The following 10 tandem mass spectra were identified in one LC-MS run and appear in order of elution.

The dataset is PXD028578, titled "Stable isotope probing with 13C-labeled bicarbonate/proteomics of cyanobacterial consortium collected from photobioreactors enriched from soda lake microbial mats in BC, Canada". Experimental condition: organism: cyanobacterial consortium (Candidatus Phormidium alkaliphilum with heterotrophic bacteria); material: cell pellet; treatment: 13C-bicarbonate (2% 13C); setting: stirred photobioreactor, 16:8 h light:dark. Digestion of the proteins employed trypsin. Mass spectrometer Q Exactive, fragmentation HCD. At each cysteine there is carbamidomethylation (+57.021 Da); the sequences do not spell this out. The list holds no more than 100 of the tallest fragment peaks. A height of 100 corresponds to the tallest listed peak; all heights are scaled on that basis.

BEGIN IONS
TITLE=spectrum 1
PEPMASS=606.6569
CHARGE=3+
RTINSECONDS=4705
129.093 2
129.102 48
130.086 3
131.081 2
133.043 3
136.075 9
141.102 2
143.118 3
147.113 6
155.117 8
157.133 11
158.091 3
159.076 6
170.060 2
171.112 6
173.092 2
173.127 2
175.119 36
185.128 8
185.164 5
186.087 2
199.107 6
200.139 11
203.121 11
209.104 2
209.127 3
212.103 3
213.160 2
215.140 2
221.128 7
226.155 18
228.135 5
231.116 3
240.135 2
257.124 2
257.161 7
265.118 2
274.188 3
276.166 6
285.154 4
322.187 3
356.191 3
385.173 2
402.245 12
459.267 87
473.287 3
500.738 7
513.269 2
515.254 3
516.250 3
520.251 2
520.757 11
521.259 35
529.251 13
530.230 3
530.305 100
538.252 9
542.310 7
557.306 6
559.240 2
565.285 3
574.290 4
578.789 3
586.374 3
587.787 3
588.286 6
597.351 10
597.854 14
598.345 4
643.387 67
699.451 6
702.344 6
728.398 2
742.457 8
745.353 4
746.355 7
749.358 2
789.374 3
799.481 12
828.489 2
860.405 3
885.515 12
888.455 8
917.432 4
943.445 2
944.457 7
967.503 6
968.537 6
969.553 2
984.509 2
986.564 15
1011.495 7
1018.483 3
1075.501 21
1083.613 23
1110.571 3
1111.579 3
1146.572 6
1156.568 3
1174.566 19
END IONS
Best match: VMM[+15.9949]RPASAGTGVIAGGAVR isolated at M+1
ID confidence: 90%
Not ruled out: VM[+15.9949]MRPASAGTGVIAGGAVR isolated at M+1 [5%]
The site of the modification is ambiguous.
Share of listed intensity explained: 57%
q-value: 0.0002
Annotation, assuming the first:
- 530.305: y6
- 459.267: y5
- 643.387: y7
- 175.119: y1
- 1075.501: b11
- 1174.566: b12
- 529.251: b11-H2O(2+)
- 799.481: y9
- 402.245: y4
- 203.121: a2
- 157.133: internal IA-CO
- 538.252: b11(2+)
- 742.457: y8
- 185.128: internal IA
- 500.738: b10-H2O(2+)
- 257.161: y2-NH3
- 171.112: internal AV
- 588.286: b12(2+) isotope
- 1146.572: a12
- 702.344: b6
- 159.076: internal AS
- 185.164: internal VI-CO
- 228.135: internal GAV
- 285.154: internal GGAV
- 917.432: b9
- 143.118: internal AV-CO
- 158.091: y1-NH3
- 231.116: b2
- 1111.579: b12-CH4SO isotope
- 1110.571: b12-CH4SO
- 274.188: y2
- 1156.568: b12-H2O
- 1018.483: b10
- 860.405: b8
- 578.789: b12-H2O(2+)
- 789.374: b7
- 587.787: b12(2+)
- 257.124: internal AGGA
- 131.081: internal AS-CO
- 213.160: internal VI
- 186.087: internal AGG

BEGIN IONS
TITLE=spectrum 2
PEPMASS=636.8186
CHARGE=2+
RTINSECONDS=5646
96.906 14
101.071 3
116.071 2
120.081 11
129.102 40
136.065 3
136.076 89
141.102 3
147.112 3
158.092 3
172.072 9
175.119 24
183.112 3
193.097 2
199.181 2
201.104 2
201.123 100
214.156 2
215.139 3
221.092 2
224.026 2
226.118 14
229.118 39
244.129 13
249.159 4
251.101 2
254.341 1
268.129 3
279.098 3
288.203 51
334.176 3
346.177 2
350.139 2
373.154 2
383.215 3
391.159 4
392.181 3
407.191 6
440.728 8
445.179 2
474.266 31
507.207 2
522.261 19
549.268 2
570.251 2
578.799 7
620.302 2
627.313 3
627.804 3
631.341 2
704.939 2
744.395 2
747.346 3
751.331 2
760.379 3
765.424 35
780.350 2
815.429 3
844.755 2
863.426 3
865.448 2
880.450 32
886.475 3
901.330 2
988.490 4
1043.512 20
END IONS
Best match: DLYDKYGELR isolated at M+1
ID confidence: 99%
Not ruled out: none
Share of listed intensity explained: 75%
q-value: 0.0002
Annotation:
- 201.123: a2
- 136.076: Imm-Y
- 288.203: y2
- 229.118: b2
- 765.424: y6
- 880.450: y7
- 474.266: y4
- 175.119: y1
- 1043.512: y8
- 522.261: y8(2+)
- 244.129: internal DK
- 440.728: y7(2+)
- 578.799: y9(2+)
- 407.191: internal YDK
- 383.215: y6(2+)
- 392.181: b3
- 279.098: internal YD
- 863.426: y7-NH3
- 627.313: p-H2O(2+)
- 627.804: p-NH3(2+)
- 158.092: y1-NH3
- 780.350: b6-H2O
- 221.092: internal YG
- 620.302: y5-NH3
- 570.251: internal YDKY
- 507.207: b4
- 193.097: internal YG-CO
- 251.101: internal YD-CO

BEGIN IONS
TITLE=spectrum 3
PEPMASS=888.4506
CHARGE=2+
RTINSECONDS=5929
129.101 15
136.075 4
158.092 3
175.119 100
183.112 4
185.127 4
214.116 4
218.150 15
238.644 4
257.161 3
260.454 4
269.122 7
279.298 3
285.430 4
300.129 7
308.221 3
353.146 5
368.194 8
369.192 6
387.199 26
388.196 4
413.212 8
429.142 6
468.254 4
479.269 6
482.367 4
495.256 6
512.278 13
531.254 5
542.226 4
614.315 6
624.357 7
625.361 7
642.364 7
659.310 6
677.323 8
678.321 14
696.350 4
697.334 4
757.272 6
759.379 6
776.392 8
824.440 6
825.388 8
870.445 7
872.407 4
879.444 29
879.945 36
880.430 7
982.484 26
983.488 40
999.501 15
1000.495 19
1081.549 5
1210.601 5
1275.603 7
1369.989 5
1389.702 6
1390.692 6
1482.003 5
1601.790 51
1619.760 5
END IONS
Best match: VGGATYQVPMEVRPDR isolated at M+1
ID confidence: 90%
Not ruled out: none
Share of listed intensity explained: 67%
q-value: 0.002
Annotation:
- 175.119: y1
- 1601.790: y14-NH3
- 983.488: y8-NH3 isotope
- 879.945: p-NH3(2+) isotope
- 879.444: p-NH3(2+)
- 982.484: y8-NH3
- 387.199: y3
- 999.501: y8
- 129.101: a2
- 678.321: b7 isotope
- 368.194: b5-H2O
- 677.323: b7
- 776.392: b8
- 625.361: y5-H2O isotope
- 642.364: y5
- 624.357: y5-H2O
- 369.192: y3-H2O
- 759.379: b8-NH3
- 659.310: b7-H2O
- 1389.702: y11
- 1081.549: y9-NH3
- 531.254: b6-H2O
- 468.254: internal VRPD
- 214.116: b3
- 136.075: Imm-Y
- 158.092: y1-NH3

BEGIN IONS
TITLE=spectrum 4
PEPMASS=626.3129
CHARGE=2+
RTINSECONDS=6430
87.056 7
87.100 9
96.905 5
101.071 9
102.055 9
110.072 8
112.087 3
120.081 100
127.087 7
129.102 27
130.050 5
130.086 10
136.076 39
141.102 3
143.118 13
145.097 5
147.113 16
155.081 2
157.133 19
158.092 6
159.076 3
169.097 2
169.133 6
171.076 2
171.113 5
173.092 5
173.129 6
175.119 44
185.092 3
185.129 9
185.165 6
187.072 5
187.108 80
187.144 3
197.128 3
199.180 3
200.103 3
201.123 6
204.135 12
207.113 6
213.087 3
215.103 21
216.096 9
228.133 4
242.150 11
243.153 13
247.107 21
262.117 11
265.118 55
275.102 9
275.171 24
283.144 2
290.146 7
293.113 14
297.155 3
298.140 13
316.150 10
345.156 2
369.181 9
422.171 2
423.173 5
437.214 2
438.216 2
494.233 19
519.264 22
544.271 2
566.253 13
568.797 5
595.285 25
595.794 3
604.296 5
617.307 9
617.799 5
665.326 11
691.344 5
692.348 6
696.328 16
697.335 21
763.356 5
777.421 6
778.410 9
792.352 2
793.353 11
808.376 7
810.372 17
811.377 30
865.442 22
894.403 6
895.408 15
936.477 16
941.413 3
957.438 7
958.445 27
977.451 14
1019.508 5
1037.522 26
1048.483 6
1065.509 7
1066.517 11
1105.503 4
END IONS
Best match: DVTASLVGPDAGK with a sodium ion in place of a proton (+21.982 Da); the site is not settled
ID confidence: 90%
Not ruled out: none
Annotation:
- 187.108: a2
- 129.102: y1-H2O
- 1037.522: y11
- 275.171: y3
- 519.264: y11(2+)
- 865.442: y9
- 215.103: b2
- 147.113: y1
- 936.477: y10
- 977.451: b10
- 566.253: y6
- 298.140: b3-H2O
- 204.135: y2
- 665.326: y7
- 316.150: b3
- 130.086: y1-NH3
- 778.410: y8
- 617.307: p-H2O(2+)
- 369.181: b4-H2O
- 1048.483: b11
- 568.797: y12(2+)
- 617.799: p-NH3(2+)
- 1019.508: y11-H2O
- 1105.503: b12

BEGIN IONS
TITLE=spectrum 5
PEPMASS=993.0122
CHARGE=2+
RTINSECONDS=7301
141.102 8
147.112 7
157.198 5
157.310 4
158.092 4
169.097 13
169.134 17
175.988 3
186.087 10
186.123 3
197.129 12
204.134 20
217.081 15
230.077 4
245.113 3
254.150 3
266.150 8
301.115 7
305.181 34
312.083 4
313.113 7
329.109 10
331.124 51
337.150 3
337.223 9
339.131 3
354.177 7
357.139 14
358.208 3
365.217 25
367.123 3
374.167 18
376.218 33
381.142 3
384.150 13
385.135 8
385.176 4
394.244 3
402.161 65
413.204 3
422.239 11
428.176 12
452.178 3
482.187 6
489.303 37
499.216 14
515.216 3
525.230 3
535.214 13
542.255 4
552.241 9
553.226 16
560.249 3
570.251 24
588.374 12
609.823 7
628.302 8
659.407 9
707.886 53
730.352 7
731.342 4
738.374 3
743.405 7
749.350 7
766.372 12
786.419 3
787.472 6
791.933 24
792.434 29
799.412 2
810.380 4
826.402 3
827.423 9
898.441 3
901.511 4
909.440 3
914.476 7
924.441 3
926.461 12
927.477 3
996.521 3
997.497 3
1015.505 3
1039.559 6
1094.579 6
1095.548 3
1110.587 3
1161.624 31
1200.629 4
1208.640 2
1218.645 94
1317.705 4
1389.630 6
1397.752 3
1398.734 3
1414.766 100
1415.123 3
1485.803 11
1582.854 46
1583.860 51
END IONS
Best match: TDNAPAPVGPYNQAVLATGK isolated at M+1
ID confidence: 99%
Not ruled out: none
Share of listed intensity explained: 82%
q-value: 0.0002
Annotation:
- 1414.766: y14
- 1218.645: y12
- 402.161: b4
- 707.886: y14(2+)
- 331.124: b3
- 1583.860: y16 isotope
- 1582.854: y16
- 489.303: y5
- 305.181: y3
- 376.218: y4
- 1161.624: y11
- 792.434: y16(2+) isotope
- 365.217: internal PAPV
- 570.251: b6
- 791.933: y16(2+)
- 204.134: y2
- 374.167: a4
- 169.134: internal PV-CO
- 553.226: b6-NH3
- 217.081: b2
- 499.216: b5
- 384.150: b4-H2O
- 169.097: internal AP
- 197.129: internal PV
- 588.374: y6
- 766.372: b8
- 1485.803: y15
- 422.239: internal PAPVG
- 186.087: internal NA
- 659.407: y7
- 552.241: b6-H2O
- 141.102: internal AP-CO
- 385.135: b4-NH3
- 266.150: internal PAP
- 743.405: y15(2+)
- 147.112: y1
- 749.350: b8-NH3
- 609.823: y12(2+)
- 301.115: internal DNA
- 354.177: internal NAPA
- 313.113: b3-H2O
- 482.187: b5-NH3
- 787.472: y8
- 1317.705: y13
- 230.077: internal DN
- 542.255: a6
- 901.511: y9
- 158.092: internal NA-CO
- 1200.629: y12-H2O
- 186.123: y2-H2O
- 1397.752: y14-NH3
- 738.374: a8
- 254.150: internal PVG
- 358.208: y4-H2O

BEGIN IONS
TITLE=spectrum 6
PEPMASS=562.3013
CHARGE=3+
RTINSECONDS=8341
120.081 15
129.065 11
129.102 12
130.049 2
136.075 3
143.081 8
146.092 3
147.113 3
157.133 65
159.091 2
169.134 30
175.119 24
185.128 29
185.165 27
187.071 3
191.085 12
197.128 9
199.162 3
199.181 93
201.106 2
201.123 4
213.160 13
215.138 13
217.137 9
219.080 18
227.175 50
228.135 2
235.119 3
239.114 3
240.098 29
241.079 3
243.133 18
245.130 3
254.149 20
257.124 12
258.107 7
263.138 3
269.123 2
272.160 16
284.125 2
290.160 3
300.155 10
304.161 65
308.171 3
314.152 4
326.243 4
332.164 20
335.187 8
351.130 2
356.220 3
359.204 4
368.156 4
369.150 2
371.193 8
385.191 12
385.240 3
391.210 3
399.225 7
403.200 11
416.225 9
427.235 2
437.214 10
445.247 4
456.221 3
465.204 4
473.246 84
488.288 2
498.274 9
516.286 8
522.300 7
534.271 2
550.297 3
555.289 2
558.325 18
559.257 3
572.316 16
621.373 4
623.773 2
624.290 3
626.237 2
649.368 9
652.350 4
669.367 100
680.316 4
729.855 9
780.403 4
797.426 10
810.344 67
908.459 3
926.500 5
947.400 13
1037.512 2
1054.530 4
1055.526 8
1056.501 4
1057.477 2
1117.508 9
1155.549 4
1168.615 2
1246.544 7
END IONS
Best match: ALSMLLEQQPVGGPSR isolated at M+2
ID confidence: 98%
Not ruled out: none
Share of listed intensity explained: 40%
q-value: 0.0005
Annotation:
- 669.367: y7
- 473.246: y5
- 157.133: a2
- 185.128: b2
- 175.119: y1
- 332.164: internal LSM
- 254.149: b3-H2O
- 272.160: b3
- 572.316: y6
- 385.191: b4-H2O
- 403.200: b4
- 797.426: y8
- 416.225: y4
- 498.274: b5-H2O
- 516.286: b5
- 371.193: internal LEQ
- 1055.526: y10 isotope
- 335.187: y7(2+)
- 445.247: internal LSML
- 780.403: y8-NH3
- 314.152: internal LSM-H2O
- 359.204: y3
- 1054.530: y10
- 356.220: internal LLE
- 908.459: y9-NH3
- 456.221: y5-NH3
- 488.288: a5
- 555.289: y6-NH3

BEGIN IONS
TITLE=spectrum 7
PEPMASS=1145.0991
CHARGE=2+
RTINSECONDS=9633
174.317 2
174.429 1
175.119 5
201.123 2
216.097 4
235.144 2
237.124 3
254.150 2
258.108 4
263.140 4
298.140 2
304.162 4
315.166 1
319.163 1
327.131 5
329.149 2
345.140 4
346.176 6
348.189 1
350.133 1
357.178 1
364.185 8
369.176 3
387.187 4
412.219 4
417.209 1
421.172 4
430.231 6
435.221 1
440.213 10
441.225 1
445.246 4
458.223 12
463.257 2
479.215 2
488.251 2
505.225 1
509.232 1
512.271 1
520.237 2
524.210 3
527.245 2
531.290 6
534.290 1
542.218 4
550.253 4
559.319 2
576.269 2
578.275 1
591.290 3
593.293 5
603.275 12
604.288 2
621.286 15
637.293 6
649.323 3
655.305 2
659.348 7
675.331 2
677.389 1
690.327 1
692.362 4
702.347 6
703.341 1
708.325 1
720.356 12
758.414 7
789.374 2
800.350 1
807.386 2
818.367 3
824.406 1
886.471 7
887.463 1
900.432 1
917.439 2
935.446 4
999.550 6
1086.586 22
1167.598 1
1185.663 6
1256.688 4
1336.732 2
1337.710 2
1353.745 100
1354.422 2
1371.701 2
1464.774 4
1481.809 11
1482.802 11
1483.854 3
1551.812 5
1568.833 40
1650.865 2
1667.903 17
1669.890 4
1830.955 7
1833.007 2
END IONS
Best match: AADSLYVSQPAVSLQVQNLER isolated at M+1
ID confidence: 99%
Not ruled out: none
Share of listed intensity explained: 80%
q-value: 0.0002
Annotation:
- 1353.745: y12
- 1568.833: y14
- 1086.586: y9
- 1667.903: y15
- 621.286: b6
- 720.356: b7
- 458.223: b5
- 603.275: b6-H2O
- 1482.802: y13 isotope
- 1481.809: y13
- 440.213: b5-H2O
- 364.185: internal SLY
- 758.414: y6
- 886.471: y7
- 659.348: y5
- 1830.955: y16
- 430.231: a5
- 531.290: y4
- 999.550: y8
- 702.347: b7-H2O
- 346.176: internal SLY-H2O
- 1185.663: y10
- 175.119: y1
- 593.293: a6
- 1551.812: y14-NH3
- 327.131: b4-H2O
- 345.140: b4
- 258.108: b3
- 1256.688: y11
- 935.446: b9
- 263.140: internal YV
- 412.219: internal VSQP
- 1464.774: y13-NH3
- 387.187: internal ADSL
- 304.162: y2
- 692.362: a7
- 216.097: internal SQ
- 479.215: internal DSLY
- 463.257: internal SLYV
- 789.374: b8-H2O
- 235.144: internal YV-CO
- 917.439: b9-H2O
- 201.123: internal SL
- 1650.865: y15-NH3
- 1336.732: y12-NH3
- 807.386: b8
- 315.166: internal VSQ
- 357.178: internal NLE

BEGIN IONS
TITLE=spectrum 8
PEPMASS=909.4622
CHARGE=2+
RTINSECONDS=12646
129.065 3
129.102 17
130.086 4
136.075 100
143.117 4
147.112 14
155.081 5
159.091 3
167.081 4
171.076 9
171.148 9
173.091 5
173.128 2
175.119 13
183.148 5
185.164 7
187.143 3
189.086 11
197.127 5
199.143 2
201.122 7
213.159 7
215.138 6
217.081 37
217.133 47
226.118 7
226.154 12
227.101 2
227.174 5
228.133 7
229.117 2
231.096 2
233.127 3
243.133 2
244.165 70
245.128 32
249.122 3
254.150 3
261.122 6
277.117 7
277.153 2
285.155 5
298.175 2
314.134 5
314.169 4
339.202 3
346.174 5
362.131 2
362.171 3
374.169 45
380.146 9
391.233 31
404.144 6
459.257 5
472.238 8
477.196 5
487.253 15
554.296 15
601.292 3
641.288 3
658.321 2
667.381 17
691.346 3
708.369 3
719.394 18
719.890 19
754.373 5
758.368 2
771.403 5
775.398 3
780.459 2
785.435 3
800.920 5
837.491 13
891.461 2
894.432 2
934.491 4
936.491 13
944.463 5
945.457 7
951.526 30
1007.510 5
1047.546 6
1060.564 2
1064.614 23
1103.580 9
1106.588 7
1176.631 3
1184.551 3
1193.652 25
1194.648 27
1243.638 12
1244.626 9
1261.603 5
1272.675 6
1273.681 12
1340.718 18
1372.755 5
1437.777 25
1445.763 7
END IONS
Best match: TDYPFEINGILYFPK isolated at M+1
ID confidence: 99%
Not ruled out: none
Share of listed intensity explained: 72%
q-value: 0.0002
Annotation:
- 136.075: Imm-Y
- 244.165: y2
- 217.133: internal PF-CO
- 374.169: internal PFE
- 217.081: b2
- 245.128: internal PF
- 391.233: y3
- 951.526: y8
- 1194.648: y10 isotope
- 1437.777: y12
- 1193.652: y10
- 1064.614: y9
- 719.890: y12(2+) isotope
- 1340.718: y11
- 719.394: y12(2+)
- 129.102: y1-H2O
- 667.381: y5
- 487.253: internal PFEI
- 554.296: y4
- 147.112: y1
- 837.491: y7
- 226.154: y2-H2O
- 189.086: a2
- 380.146: b3
- 228.133: internal IN
- 277.117: internal FE
- 215.138: internal EI-CO
- 261.122: internal YP
- 800.920: y13(2+)
- 227.174: internal IL
- 477.196: b4
- 285.155: internal ING
- 130.086: y1-NH3
- 934.491: y8-NH3
- 249.122: internal FE-CO
- 233.127: internal YP-CO
- 601.292: internal PFEIN
- 1176.631: y10-NH3
- 243.133: internal EI
- 658.321: internal PFEING
- 362.131: b3-H2O
- 277.153: internal LY
- 780.459: y6

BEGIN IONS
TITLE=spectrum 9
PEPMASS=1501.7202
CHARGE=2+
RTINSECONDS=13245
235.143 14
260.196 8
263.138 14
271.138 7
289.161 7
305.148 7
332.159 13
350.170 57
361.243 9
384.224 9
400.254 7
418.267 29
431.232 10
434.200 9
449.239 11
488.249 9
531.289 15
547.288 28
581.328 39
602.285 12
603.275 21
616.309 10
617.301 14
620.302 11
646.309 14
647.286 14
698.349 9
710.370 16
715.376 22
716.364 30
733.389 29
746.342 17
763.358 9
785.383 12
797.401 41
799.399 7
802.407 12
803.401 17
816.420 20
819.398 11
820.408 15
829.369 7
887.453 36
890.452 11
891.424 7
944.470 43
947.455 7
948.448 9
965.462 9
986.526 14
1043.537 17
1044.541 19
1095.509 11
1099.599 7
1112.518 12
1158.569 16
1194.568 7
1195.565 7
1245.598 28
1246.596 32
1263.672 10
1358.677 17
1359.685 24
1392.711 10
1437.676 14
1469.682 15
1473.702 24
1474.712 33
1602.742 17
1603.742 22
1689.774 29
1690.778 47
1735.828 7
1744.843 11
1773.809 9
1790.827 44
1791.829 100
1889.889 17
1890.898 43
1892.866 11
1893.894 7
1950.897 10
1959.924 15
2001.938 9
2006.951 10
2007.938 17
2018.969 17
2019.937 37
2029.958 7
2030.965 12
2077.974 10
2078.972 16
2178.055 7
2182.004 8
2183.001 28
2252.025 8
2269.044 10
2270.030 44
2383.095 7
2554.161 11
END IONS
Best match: SVYVGNLSYEVTSEDLSDVFSEYGTIK isolated at M+1
ID confidence: 99%
Not ruled out: none
Share of listed intensity explained: 67%
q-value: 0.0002
Annotation:
- 1791.829: y16 isotope
- 350.170: b3
- 1690.778: y15 isotope
- 2270.030: y20 isotope
- 1790.827: y16
- 1890.898: y17 isotope
- 944.470: y8
- 797.401: y7
- 581.328: y5
- 1474.712: y13 isotope
- 1246.596: y11 isotope
- 716.364: b7-NH3
- 1689.774: y15
- 418.267: y4
- 733.389: b7
- 1245.598: y11
- 2183.001: y19 isotope
- 1359.685: y12 isotope
- 1473.702: y13
- 1603.742: y14 isotope
- 715.376: b7-H2O
- 603.275: b6-NH3
- 1044.541: y9 isotope
- 1602.742: y14
- 1043.537: y9
- 803.401: b8-NH3
- 1358.677: y12
- 1889.889: y17
- 1158.569: y10
- 710.370: y6
- 820.408: b8
- 235.143: internal VY-CO
- 263.138: internal VY
- 332.159: b3-H2O
- 602.285: b6-H2O
- 802.407: b8-H2O
- 1112.518: b10
- 449.239: b4
- 620.302: b6
- 431.232: b4-H2O
- 2269.044: y20
- 1773.809: y16-NH3
- 965.462: b9-H2O
- 434.200: internal YVGN
- 384.224: internal VGNL
- 488.249: b5-H2O
- 361.243: y3
- 2252.025: y20-NH3
- 260.196: y2
- 2182.004: y19
- 1195.565: b11-NH3 isotope
- 1194.568: b11-NH3
- 400.254: y4-H2O
- 271.138: internal VGN

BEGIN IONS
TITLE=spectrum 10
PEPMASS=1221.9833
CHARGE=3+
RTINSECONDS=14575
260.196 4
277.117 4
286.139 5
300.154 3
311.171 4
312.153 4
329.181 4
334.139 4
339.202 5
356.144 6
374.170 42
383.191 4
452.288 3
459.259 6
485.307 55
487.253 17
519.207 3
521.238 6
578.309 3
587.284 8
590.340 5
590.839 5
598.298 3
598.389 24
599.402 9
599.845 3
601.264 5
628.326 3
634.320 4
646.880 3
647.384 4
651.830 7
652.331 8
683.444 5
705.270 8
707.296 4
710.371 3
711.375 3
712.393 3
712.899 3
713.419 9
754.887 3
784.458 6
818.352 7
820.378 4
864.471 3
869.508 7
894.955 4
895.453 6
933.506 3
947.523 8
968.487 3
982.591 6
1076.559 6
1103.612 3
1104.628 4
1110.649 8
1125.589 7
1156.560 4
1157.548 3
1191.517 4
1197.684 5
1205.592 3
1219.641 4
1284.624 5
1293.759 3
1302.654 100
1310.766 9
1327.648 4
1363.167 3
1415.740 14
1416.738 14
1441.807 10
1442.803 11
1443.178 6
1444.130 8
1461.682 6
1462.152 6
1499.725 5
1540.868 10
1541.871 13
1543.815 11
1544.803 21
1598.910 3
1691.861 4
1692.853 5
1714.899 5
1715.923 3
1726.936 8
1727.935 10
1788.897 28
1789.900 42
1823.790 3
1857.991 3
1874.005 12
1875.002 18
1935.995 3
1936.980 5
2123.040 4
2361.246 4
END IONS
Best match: KILNTLGELQSLMVGEFPFEIPEEYADLPQLK isolated at M+2
ID confidence: 99%
Not ruled out: none
Share of listed intensity explained: 73%
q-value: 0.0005
Annotation:
- 1302.654: y11
- 485.307: y4
- 374.170: internal EFP
- 1789.900: y15 isotope
- 1788.897: y15
- 598.389: y5
- 1875.002: b17 isotope
- 487.253: internal PFEI
- 1416.738: y12 isotope
- 1415.740: y12
- 1541.871: b14 isotope
- 1874.005: b17
- 1442.803: b13 isotope
- 1540.868: b14
- 1441.807: b13
- 1727.935: b16 isotope
- 1310.766: b12
- 713.419: y6
- 947.523: y8
- 652.331: y11(2+) isotope
- 1726.936: b16
- 705.270: internal PEEYAD
- 1110.649: b10
- 869.508: b8
- 651.830: y11(2+)
- 982.591: b9
- 784.458: y7
- 521.238: internal EFPF
- 895.453: y15(2+) isotope
- 1076.559: y9
- 356.144: internal PEE
- 339.202: internal LPQ
- 286.139: internal VGE
- 683.444: b6
- 1692.853: b30-H2O(2+)
- 1197.684: b11
- 590.839: b11-H2O(2+) isotope
- 590.340: b11-H2O(2+)
- 277.117: internal EF
- 260.196: y2
- 329.181: internal LNT
- 311.171: internal LNT-H2O
- 894.955: y15(2+)
- 1691.861: y14
- 334.139: internal GEF
- 647.384: b12-H2O(2+) isotope
- 1205.592: y10
- 968.487: y16(2+)
- 712.899: b13-NH3(2+)
- 519.207: internal PEEY
- 300.154: internal LGE
- 646.880: b12-H2O(2+)
- 452.288: b4-NH3